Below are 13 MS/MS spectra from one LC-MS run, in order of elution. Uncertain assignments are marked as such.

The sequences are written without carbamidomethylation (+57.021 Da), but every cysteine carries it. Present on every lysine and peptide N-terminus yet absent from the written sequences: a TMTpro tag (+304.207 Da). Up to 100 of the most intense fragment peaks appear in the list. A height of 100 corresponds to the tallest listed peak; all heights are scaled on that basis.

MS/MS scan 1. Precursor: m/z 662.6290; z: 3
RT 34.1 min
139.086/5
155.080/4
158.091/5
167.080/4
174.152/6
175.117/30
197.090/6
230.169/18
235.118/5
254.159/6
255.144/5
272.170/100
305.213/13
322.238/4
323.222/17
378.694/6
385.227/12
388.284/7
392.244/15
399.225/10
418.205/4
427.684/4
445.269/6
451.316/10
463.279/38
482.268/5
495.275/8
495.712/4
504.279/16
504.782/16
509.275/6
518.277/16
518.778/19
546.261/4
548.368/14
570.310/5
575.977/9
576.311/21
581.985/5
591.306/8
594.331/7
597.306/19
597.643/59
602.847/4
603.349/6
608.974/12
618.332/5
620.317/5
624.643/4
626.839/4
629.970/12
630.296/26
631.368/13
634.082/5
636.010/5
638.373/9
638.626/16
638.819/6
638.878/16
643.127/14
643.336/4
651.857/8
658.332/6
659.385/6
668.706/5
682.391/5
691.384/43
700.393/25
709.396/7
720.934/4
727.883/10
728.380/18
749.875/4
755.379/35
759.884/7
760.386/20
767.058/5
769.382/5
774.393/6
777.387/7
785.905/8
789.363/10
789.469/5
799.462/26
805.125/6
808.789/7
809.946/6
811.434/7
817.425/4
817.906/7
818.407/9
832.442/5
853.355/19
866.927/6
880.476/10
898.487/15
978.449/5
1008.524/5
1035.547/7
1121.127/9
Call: SAPAS[+79.9663]PTHPGLM[+15.9949]S[+79.9663]PR
Reliability: probable, 95%
Next best: n/a
Assigned peaks: 175.12 -> y1+, 272.17 -> y2+, 853.36 -> y7+, 495.71 -> y8++, 392.24 -> b1+, 463.28 -> b2+, 631.37 -> b4+, 158.09 -> y1-NH3+, 254.16 -> y2-H2O+, 255.14 -> y2-NH3+, 658.33 -> y6-H3PO4+, 755.38 -> y7-H3PO4+, 789.36 -> y7-CH4SO+, 445.27 -> b2-H2O+, 700.39 -> b5-H3PO4+, 898.49 -> b7-H3PO4+, 978.45 -> b7-H2O+, 1035.55 -> b8-H3PO4+, 518.28 -> b8-H3PO4++, 651.86 -> b11-H3PO4++, 629.97 -> p-H3PO4+++, 305.21 -> cleaved tag, 518.78 -> b8-H3PO4++ M+1

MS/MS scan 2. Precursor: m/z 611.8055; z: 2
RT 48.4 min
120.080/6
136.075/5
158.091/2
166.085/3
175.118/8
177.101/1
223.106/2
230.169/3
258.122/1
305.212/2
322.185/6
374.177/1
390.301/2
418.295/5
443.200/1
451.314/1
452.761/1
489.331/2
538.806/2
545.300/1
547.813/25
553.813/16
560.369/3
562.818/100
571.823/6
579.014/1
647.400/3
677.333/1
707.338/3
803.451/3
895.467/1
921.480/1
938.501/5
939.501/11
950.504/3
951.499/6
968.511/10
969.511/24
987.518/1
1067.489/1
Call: IAASSS[+79.9663]FR
Reliability: uncertain, 55%
Next best: IAASS[+79.9663]SFR, uncertain, 40%
The peaks do not settle the modification site.
Protein: Endophilin-A2 (SH3GL1, Q99961)
Assigned peaks under the best match: 175.12 -> y1+, 322.19 -> y2+, 418.30 -> b1+, 489.33 -> b2+, 560.37 -> b3+, 647.40 -> b4+, 158.09 -> y1-NH3+, 707.34 -> y7-H3PO4+, 803.45 -> b6-H3PO4+, 390.30 -> a1+, 562.82 -> p-H3PO4++, 120.08 -> Imm-F, 305.21 -> cleaved tag

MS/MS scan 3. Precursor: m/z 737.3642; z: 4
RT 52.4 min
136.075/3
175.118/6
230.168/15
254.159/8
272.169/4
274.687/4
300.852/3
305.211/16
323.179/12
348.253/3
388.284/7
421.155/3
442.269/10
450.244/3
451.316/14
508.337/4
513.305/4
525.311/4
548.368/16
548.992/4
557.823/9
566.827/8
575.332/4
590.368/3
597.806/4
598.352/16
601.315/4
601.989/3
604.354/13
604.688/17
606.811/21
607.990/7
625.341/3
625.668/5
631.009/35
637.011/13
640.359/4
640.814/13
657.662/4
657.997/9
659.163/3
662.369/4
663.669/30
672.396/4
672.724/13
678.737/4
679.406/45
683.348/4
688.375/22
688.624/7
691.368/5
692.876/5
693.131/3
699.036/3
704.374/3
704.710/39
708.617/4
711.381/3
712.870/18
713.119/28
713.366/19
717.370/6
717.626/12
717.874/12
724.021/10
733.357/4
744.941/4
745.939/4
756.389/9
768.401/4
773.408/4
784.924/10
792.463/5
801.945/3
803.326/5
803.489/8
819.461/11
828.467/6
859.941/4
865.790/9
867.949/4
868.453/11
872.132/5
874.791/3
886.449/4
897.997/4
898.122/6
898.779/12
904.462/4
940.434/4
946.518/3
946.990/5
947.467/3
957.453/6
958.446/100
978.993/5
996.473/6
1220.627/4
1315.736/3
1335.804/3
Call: HAQDSDPRS[+79.9663]PTLGIART[+79.9663]PMK
Reliability: favoured, 65%
Next best: HAQDSDPRS[+79.9663]PT[+79.9663]LGIARTPMK, outside chance, 25%
The peaks do not settle the modification site.
Protein: Cell division cycle-associated protein 3 (CDCA3, Q99618)
Assigned peaks under the best match: 451.32 -> y1+, 679.41 -> y3+, 784.92 -> y11++, 663.67 -> y14+++, 442.27 -> b1+, 513.31 -> b2+, 756.39 -> b4+, 958.45 -> b6+, 940.43 -> b6-H2O+, 640.81 -> b9-H3PO4++, 957.45 -> b15-NH3++, 712.87 -> p-H3PO4++++, 421.16 -> int PRS[+79.9663], 305.21 -> cleaved tag, 713.12 -> p-H3PO4++++ M+1, 713.37 -> p-H3PO4++++ M+2

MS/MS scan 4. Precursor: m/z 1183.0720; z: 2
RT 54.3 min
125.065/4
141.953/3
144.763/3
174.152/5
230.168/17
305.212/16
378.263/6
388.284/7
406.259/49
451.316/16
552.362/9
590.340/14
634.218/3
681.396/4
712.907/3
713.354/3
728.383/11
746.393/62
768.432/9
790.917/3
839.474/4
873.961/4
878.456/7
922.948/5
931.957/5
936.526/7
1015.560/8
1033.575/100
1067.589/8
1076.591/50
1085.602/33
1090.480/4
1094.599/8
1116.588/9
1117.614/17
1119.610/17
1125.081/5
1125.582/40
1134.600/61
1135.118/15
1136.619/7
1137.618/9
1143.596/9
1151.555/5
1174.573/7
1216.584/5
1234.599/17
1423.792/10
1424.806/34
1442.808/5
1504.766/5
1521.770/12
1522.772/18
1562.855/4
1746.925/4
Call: TPSSS[+79.9663]PPIT[+79.9663]PPASETK
Reliability: favoured, 80%
Next best: TPSS[+79.9663]SPPIT[+79.9663]PPASETK, outside chance, 20%
The peaks do not settle the modification site.
Protein: Denticleless protein homolog (DTL, Q9NZJ0)
Assigned peaks under the best match: 451.32 -> y1+, 552.36 -> y2+, 681.40 -> y3+, 768.43 -> y4+, 839.47 -> y5+, 936.53 -> y6+, 1033.58 -> y7+, 1521.77 -> y11+, 406.26 -> b1+, 590.34 -> b3+, 1151.56 -> b8+, 1015.56 -> y7-H2O+, 1423.79 -> y11-H3PO4+, 746.39 -> b5-H3PO4+, 1234.60 -> b9-H3PO4+, 378.26 -> a1+, 305.21 -> cleaved tag, 1522.77 -> y11+ M+1

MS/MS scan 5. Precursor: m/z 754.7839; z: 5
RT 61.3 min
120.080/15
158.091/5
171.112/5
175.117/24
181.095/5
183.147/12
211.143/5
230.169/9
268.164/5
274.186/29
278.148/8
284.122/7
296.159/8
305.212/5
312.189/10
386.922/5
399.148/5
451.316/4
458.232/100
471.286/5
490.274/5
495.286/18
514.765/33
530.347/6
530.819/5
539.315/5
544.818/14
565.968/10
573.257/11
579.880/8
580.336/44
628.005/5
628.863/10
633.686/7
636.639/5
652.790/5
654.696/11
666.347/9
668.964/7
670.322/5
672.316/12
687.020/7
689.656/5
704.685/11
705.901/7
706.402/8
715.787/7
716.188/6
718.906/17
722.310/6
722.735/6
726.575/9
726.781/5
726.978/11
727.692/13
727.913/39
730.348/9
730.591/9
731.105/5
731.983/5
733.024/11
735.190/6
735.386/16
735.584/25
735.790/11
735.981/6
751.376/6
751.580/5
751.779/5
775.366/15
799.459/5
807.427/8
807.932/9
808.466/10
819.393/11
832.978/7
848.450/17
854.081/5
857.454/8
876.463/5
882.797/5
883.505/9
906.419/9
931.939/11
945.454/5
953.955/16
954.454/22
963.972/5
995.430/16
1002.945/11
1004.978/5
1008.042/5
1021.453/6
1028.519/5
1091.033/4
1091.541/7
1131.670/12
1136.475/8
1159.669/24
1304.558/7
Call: LRGTQEVAPPTPLTPTSHTANTS[+79.9663]PRPVSGMER
Reliability: favoured, 75%
Next best: LRGTQEVAPPTPLTPTS[+79.9663]HTANTSPRPVSGMER, outside chance, 10%
The peaks do not settle the modification site.
Assigned peaks under the best match: 175.12 -> y1+, 775.37 -> y7+, 1028.52 -> y9+, 514.77 -> y9++, 1002.95 -> y18++, 668.96 -> y18+++, 495.29 -> b6++, 544.82 -> b7++, 1159.67 -> b8+, 580.34 -> b8++, 628.86 -> b9++, 727.91 -> b11++, 832.98 -> b13++, 883.51 -> b14++, 158.09 -> y1-NH3+, 953.96 -> y18-H3PO4++, 718.91 -> b11-H2O++, 1131.67 -> a8+, 735.19 -> p-H3PO4^5, 751.38 -> p-NH3^5, 268.16 -> int VAP, 278.15 -> int PPT-H2O, 296.16 -> int PPT, 312.19 -> int TPL, 305.21 -> cleaved tag, 735.39 -> p-H3PO4^5 M+1, 735.58 -> p-H3PO4^5 M+2, 735.79 -> p-H3PO4^5 M+3, 751.58 -> p-NH3^5 M+1, 751.78 -> p-NH3^5 M+2, 954.45 -> y18-H3PO4++ M+1

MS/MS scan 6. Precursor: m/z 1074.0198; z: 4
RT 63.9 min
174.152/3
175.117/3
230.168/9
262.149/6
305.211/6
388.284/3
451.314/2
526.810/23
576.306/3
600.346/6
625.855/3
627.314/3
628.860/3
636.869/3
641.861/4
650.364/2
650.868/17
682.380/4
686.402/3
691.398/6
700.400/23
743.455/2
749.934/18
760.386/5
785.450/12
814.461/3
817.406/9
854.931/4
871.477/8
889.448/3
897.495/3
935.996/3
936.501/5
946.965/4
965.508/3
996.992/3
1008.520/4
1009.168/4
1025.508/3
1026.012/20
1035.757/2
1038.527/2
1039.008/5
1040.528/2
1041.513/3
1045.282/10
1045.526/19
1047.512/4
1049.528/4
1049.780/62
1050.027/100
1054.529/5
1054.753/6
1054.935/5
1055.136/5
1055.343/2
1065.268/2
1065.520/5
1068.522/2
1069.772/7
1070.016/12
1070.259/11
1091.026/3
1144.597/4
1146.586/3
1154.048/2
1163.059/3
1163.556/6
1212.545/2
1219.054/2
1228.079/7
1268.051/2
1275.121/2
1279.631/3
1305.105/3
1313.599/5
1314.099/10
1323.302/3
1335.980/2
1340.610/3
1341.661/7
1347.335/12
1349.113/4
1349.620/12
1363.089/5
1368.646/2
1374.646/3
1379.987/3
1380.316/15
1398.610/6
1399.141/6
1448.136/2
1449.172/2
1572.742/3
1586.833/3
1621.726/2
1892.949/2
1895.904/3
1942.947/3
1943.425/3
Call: EKADFTVVAGDEGSSTTGGS[+79.9663]SEENKGPSGSAVSR
Reliability: favoured, 75%
Next best: EKADFTVVAGDEGSSTTGGSS[+79.9663]EENKGPSGSAVSR, outside chance, 10%; EKADFTVVAGDEGSSTT[+79.9663]GGSSEENKGPSGSAVSR, outside chance, 10%
The peaks do not settle the modification site.
Protein: DNA ligase 3 (LIG3, P49916)
Assigned peaks under the best match: 175.12 -> y1+, 262.15 -> y2+, 576.31 -> y6+, 760.39 -> y8+, 817.41 -> y9+, 682.38 -> y11++, 854.93 -> y14++, 526.81 -> b4++, 600.35 -> b5++, 650.87 -> b6++, 700.40 -> b7++, 749.93 -> b8++, 785.45 -> b9++, 871.48 -> b11++, 936.00 -> b12++, 889.45 -> y15-H3PO4++, 996.99 -> y18-H3PO4++, 1047.51 -> y19-H3PO4++, 1091.03 -> y20-H3PO4++, 1163.06 -> y22-H3PO4++, 1268.05 -> y23-NH3++, 1313.60 -> y25-H3PO4++, 1349.11 -> y26-H3PO4++, 641.86 -> b6-H2O++, 691.40 -> b7-H2O++, 1049.53 -> p-H3PO4++++, 1069.77 -> p-NH3++++, 305.21 -> cleaved tag, 936.50 -> b12++ M+1, 1070.02 -> p-NH3++++ M+1, 1070.26 -> p-NH3++++ M+2, 1163.56 -> y22-H3PO4++ M+1, 1314.10 -> y25-H3PO4++ M+1, 1349.62 -> y26-H3PO4++ M+1

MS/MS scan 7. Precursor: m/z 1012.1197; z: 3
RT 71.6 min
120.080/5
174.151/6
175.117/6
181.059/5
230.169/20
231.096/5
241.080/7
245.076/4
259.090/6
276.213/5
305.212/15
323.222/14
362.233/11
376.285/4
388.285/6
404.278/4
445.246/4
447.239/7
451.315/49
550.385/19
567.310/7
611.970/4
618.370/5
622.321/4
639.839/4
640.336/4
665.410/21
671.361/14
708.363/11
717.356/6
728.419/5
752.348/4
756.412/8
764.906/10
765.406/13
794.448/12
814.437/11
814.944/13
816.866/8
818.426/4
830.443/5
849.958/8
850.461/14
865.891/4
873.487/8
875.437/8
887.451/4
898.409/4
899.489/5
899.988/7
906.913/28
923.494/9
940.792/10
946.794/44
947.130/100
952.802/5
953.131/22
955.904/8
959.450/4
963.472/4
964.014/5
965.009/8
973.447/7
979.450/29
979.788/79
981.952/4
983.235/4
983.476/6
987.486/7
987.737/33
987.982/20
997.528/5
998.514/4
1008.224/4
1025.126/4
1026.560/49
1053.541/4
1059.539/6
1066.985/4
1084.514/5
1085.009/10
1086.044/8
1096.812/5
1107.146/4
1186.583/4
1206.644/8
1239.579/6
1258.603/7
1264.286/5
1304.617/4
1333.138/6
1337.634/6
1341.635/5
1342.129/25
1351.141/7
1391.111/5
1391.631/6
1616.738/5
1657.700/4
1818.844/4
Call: GPPDFSS[+79.9663]DEEREPT[+79.9663]PVLGSGAAAAGR
Reliability: uncertain, 45%
Next best: GPPDFS[+79.9663]SDEEREPT[+79.9663]PVLGSGAAAAGR, uncertain, 45%
The peaks do not settle the modification site.
Protein: Lamina-associated polypeptide 2, isoform alpha (TMPO, P42166)
Assigned peaks under the best match: 175.12 -> y1+, 445.25 -> y5+, 717.36 -> y9+, 830.44 -> y10+, 1026.56 -> y12+, 1304.62 -> y14+, 362.23 -> b1+, 671.36 -> b4+, 818.43 -> b5+, 1206.64 -> y14-H3PO4+, 875.44 -> y18-H3PO4++, 887.45 -> b6-H2O+, 752.35 -> b11-H3PO4++, 816.87 -> b12-H3PO4++, 955.90 -> b14-H3PO4++, 979.45 -> p-H3PO4+++, 120.08 -> Imm-F, 305.21 -> cleaved tag, 979.79 -> p-H3PO4+++ M+1

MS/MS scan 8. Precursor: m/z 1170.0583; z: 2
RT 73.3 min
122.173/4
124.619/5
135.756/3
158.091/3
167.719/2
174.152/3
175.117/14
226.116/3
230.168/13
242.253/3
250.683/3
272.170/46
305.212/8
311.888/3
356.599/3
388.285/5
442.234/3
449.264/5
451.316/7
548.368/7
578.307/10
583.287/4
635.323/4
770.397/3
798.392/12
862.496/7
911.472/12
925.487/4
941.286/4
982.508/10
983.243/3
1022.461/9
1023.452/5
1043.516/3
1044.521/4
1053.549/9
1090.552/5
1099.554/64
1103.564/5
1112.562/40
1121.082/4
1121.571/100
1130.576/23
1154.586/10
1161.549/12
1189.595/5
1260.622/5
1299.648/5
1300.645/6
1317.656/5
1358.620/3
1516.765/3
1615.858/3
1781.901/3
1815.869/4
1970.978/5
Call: GSEGYLAATYPTVGQTS[+79.9663]PR
Reliability: probable, 95%
Next best: n/a
Protein: Neurofibromin (NF1, P21359)
Assigned peaks: 175.12 -> y1+, 272.17 -> y2+, 1022.46 -> y9+, 449.26 -> b2+, 578.31 -> b3+, 635.32 -> b4+, 798.39 -> b5+, 911.47 -> b6+, 982.51 -> b7+, 1053.55 -> b8+, 1154.59 -> b9+, 1317.66 -> b10+, 158.09 -> y1-NH3+, 442.23 -> y4-H3PO4+, 1299.65 -> b10-H2O+, 1781.90 -> b15-H2O+, 770.40 -> a5+, 1161.55 -> p-NH3++, 305.21 -> cleaved tag, 1300.65 -> b10-H2O+ M+1

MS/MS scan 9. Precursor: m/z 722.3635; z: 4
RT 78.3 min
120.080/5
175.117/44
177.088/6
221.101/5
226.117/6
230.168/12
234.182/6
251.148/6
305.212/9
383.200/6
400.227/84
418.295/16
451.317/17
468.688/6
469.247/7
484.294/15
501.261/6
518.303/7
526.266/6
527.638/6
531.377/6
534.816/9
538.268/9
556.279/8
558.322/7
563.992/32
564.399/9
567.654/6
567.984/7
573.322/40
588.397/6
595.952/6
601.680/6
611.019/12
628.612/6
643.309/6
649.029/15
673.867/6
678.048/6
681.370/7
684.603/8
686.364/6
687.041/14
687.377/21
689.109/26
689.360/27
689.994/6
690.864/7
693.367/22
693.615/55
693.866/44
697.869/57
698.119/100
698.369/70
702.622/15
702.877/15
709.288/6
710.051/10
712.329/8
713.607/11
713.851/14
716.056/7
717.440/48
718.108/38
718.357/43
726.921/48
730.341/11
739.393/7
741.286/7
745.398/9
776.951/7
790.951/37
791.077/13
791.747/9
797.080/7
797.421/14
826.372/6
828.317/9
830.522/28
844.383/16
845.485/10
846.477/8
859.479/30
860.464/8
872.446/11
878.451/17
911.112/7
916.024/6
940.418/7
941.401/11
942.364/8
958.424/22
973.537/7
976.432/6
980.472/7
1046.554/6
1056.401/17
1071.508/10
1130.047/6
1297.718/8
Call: LLGELHTLRDQHLNNSSSS[+79.9663]PQR
Reliability: probable, 95%
Next best: n/a
Protein: Pericentriolar material 1 protein (PCM1, Q15154)
Assigned peaks: 175.12 -> y1+, 400.23 -> y3+, 741.29 -> y6+, 828.32 -> y7+, 942.36 -> y8+, 1056.40 -> y9+, 418.30 -> b1+, 531.38 -> b2+, 588.40 -> b3+, 717.44 -> b4+, 830.52 -> b5+, 484.29 -> b6++, 534.82 -> b7++, 726.92 -> b10++, 790.95 -> b11++, 527.64 -> b11+++, 859.48 -> b12++, 573.32 -> b12+++, 916.02 -> b13++, 611.02 -> b13+++, 649.03 -> b14+++, 687.04 -> b15+++, 716.06 -> b16+++, 383.20 -> y3-NH3+, 469.25 -> y4-H3PO4+, 556.28 -> y5-H3PO4+, 643.31 -> y6-H3PO4+, 730.34 -> y7-H3PO4+, 844.38 -> y8-H3PO4+, 958.42 -> y9-H3PO4+, 1071.51 -> y10-H3PO4+, 709.29 -> y12-NH3++, 697.87 -> p-H3PO4++++, 718.11 -> p-NH3++++, 226.12 -> int PQ, 251.15 -> int LH, 305.21 -> cleaved tag, 687.38 -> b15+++ M+1, 698.12 -> p-H3PO4++++ M+1, 698.37 -> p-H3PO4++++ M+2, 718.36 -> p-NH3++++ M+1

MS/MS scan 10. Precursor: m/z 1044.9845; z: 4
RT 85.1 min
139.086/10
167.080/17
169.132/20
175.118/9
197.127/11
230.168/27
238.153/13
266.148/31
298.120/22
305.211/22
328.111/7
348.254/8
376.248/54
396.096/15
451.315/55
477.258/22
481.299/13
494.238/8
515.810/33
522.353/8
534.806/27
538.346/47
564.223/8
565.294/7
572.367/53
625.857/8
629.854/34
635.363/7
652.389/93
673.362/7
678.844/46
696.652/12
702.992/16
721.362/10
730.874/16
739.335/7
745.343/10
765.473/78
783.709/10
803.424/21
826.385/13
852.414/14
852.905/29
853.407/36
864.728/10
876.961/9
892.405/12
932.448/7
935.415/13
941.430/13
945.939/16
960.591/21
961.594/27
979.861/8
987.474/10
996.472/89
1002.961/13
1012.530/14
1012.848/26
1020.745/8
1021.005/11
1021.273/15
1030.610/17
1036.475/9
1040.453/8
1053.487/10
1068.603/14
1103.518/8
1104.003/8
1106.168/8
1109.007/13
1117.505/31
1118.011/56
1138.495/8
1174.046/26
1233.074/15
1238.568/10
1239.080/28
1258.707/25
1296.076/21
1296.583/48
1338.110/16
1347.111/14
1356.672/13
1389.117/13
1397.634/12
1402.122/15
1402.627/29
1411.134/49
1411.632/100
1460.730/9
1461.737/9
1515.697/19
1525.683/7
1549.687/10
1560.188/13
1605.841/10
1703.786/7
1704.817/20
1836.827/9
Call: MESLSSHRIDEDGENTQIEDTEPMS[+79.9663]PVLNSK
Reliability: favoured, 65%
Next best: MESLSSHRLDEDGENTQIEDTEPMS[+79.9663]PVLNSK, outside chance, 30%
These differ only by I and L, which have the same mass.
Assigned peaks under the best match: 451.32 -> y1+, 538.35 -> y2+, 652.39 -> y3+, 765.47 -> y4+, 961.59 -> y6+, 481.30 -> y6++, 1356.67 -> y9+, 678.84 -> y9++, 1036.48 -> y15++, 565.29 -> b2+, 673.36 -> b9++, 1460.73 -> b10+, 730.87 -> b10++, 1704.82 -> b12+, 852.91 -> b12++, 945.94 -> b14++, 1002.96 -> b15++, 1053.49 -> b16++, 1117.51 -> b17++, 745.34 -> b17+++, 1174.05 -> b18++, 1238.57 -> b19++, 1296.08 -> b20++, 1411.13 -> b22++, 635.36 -> y3-NH3+, 1030.61 -> y7-H3PO4+, 515.81 -> y7-H3PO4++, 1258.71 -> y9-H3PO4+, 629.85 -> y9-H3PO4++, 1109.01 -> b17-NH3++, 1338.11 -> b21-NH3++, 1402.12 -> b22-H2O++, 1402.63 -> b22-NH3++, 169.13 -> int PV-CO, 197.13 -> int PV, 396.10 -> int PMS[+79.9663], 305.21 -> cleaved tag, 853.41 -> b12++ M+1, 1118.01 -> b17++ M+1, 1296.58 -> b20++ M+1, 1411.63 -> b22++ M+1, 1461.74 -> b10+ M+1

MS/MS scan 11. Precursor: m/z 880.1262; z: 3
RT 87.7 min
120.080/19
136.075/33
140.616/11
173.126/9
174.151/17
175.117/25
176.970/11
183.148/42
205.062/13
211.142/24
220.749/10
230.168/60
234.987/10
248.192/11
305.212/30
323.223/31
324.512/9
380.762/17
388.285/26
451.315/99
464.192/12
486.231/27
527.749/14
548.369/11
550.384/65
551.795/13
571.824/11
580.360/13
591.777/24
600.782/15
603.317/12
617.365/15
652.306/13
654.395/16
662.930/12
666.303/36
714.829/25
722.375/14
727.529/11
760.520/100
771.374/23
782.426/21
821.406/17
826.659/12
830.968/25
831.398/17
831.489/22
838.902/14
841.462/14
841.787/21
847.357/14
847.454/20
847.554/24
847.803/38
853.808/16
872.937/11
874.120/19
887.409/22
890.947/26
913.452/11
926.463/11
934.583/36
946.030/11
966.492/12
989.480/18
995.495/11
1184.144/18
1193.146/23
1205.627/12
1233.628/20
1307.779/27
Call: RSS[+79.9663]QGATQMPLYSSPIVK
Reliability: uncertain, 50%
Next best: RS[+79.9663]SQGATQMPLYSSPIVK, outside chance, 35%; RSSQGAT[+79.9663]QMPLYSSPIVK, outside chance, 15%
The peaks do not settle the modification site.
Protein: Hormone-sensitive lipase (LIPE, Q05469)
Assigned peaks under the best match: 451.32 -> y1+, 550.38 -> y2+, 760.52 -> y4+, 380.76 -> y4++, 847.55 -> y5+, 934.58 -> y6+, 1307.78 -> y9+, 654.40 -> y9++, 486.23 -> b6++, 600.78 -> b8++, 666.30 -> b9++, 714.83 -> b10++, 771.37 -> b11++, 617.37 -> b3-H3PO4+, 527.75 -> b7-H2O++, 551.80 -> b8-H3PO4++, 591.78 -> b8-H2O++, 1233.63 -> b9-H3PO4+, 722.38 -> b11-H3PO4++, 887.41 -> b13-H2O++, 890.95 -> b14-H3PO4++, 874.12 -> p-H2O+++, 183.15 -> int PL-CO, 211.14 -> int PL, 136.08 -> Imm-Y, 305.21 -> cleaved tag

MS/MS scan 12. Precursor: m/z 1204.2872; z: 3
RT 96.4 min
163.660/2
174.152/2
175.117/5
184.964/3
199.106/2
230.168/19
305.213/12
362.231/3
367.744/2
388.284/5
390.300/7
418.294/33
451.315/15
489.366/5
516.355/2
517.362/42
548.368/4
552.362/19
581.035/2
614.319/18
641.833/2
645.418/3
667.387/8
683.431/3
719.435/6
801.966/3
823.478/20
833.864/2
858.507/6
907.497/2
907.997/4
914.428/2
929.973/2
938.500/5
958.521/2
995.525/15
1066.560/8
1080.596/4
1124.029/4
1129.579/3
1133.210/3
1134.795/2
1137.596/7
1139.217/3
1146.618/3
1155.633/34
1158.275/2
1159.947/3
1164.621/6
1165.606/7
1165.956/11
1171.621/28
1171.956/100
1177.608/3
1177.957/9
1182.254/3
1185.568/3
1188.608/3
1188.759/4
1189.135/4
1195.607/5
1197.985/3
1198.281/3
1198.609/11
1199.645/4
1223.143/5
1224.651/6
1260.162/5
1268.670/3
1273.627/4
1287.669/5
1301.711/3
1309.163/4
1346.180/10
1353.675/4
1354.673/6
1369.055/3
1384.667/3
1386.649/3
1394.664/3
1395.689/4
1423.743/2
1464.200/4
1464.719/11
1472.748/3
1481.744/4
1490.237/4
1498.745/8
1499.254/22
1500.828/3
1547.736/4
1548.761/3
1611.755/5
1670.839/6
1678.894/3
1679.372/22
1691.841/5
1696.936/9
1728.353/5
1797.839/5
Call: LVPS[+79.9663]QEETKLSVEESEAAGDGVDTK
Reliability: favoured, 75%
Next best: LVPSQEET[+79.9663]KLSVEESEAAGDGVDTK, outside chance, 20%
The peaks do not settle the modification site.
Protein: Nuclear autoantigenic sperm protein (NASP, P49321)
Assigned peaks under the best match: 451.32 -> y1+, 552.36 -> y2+, 667.39 -> y3+, 823.48 -> y5+, 938.50 -> y6+, 995.53 -> y7+, 1066.56 -> y8+, 1137.60 -> y9+, 1353.68 -> y11+, 1611.76 -> y13+, 1797.84 -> y15+, 1547.74 -> y23++, 418.29 -> b1+, 517.36 -> b2+, 907.50 -> b10++, 1129.58 -> b14++, 1394.66 -> b20++, 1498.75 -> y23-H3PO4++, 683.43 -> b4-H3PO4+, 801.97 -> b9-H3PO4++, 858.51 -> b10-H3PO4++, 1080.60 -> b14-H3PO4++, 1423.74 -> b22-H3PO4++, 1464.20 -> b22-NH3++, 390.30 -> a1+, 489.37 -> a2+, 1171.62 -> p-H3PO4+++, 1198.28 -> p-H2O+++, 1198.61 -> p-NH3+++, 305.21 -> cleaved tag, 908.00 -> b10++ M+1, 1171.96 -> p-H3PO4+++ M+1, 1354.67 -> y11+ M+1, 1499.25 -> y23-H3PO4++ M+1

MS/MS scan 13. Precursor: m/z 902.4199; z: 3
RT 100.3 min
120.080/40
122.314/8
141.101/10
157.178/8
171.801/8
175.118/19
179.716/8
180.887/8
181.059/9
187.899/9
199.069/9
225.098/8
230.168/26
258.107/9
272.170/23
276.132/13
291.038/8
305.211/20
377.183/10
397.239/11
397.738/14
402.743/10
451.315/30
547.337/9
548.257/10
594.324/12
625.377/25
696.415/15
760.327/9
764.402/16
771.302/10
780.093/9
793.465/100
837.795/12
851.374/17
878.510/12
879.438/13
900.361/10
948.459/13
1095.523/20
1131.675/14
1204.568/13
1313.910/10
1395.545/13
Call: SGSLDDS[+79.9663]FSDFQELPASSK
Reliability: probable, 95%
Next best: n/a
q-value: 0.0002
Assigned peaks: 451.32 -> y1+, 625.38 -> y3+, 696.42 -> y4+, 793.47 -> y5+, 397.24 -> y5++, 764.40 -> b5+, 1395.55 -> b10+, 1095.52 -> b8-H3PO4+, 258.11 -> int QE, 276.13 -> int FQ, 120.08 -> Imm-F, 305.21 -> cleaved tag

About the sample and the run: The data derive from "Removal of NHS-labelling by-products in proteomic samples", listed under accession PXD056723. Species listed for the study: Homo sapiens and Bos taurus. Recorded for this sample: strain: Expi293; material: cell line tryptic peptides; treatment: pooled quench conditions; extract: phosphopeptide enriched (Zr IMAC); pooled channels: Tris, hydroxylamine, methylamine quench. The proteins were cleaved with trypsin. Instrument = Orbitrap Ascend; fragmentation = HCD.